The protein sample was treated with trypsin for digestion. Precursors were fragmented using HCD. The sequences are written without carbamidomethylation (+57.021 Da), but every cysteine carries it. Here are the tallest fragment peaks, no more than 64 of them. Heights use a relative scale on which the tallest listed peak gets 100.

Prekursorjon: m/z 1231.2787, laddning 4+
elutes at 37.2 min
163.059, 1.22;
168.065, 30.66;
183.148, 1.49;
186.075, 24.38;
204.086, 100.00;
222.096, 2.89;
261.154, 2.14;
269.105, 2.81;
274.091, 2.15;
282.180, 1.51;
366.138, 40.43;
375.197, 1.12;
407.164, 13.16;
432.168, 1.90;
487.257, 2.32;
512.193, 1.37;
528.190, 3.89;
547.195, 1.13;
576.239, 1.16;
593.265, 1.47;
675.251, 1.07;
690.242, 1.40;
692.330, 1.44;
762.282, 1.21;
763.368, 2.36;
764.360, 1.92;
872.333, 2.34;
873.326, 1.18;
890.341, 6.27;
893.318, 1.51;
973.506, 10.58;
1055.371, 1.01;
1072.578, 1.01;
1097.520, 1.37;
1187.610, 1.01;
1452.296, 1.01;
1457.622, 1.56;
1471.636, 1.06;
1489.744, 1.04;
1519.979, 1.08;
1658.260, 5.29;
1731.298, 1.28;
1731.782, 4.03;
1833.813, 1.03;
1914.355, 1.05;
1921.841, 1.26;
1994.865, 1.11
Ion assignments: -
Plausible peptides: none found